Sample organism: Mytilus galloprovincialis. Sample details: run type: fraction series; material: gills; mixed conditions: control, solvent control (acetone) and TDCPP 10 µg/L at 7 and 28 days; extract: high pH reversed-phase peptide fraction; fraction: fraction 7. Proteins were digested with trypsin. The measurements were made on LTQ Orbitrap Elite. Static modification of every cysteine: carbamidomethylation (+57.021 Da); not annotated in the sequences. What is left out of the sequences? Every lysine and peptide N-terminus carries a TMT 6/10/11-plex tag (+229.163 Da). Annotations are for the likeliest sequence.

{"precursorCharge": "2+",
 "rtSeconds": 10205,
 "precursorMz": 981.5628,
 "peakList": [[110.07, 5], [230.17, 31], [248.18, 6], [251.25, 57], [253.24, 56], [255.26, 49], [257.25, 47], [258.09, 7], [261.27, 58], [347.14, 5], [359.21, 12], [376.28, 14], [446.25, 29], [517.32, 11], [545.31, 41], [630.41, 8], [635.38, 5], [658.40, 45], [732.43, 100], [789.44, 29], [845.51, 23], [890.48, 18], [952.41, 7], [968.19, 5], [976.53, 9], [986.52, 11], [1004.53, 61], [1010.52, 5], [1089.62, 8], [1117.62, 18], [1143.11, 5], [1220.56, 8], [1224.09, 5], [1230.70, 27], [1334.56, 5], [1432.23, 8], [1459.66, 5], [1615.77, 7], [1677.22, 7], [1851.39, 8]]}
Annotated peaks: 230.17 -> tag ion; 258.09 -> internal PC; 359.21 -> b1; 376.28 -> y1; 446.25 -> b2; 517.32 -> a3; 545.31 -> b3; 630.41 -> a4; 635.38 -> y3; 658.40 -> b4; 732.43 -> y4; 789.44 -> b5; 845.51 -> y5; 890.48 -> b6; 986.52 -> b7-H2O; 1004.53 -> b7; 1089.62 -> a8; 1117.62 -> b8; 1230.70 -> b9
Best candidate: ESVIMTNILPCVK (prob. 0.99)
Modified residues: only the fixed ones
Precursor error: +0.8 ppm
Matched intensity: 58%
Protein's organism: Mytilus galloprovincialis
Observed mass: 1961.111 Da
Stretches of unproven order: C11-V12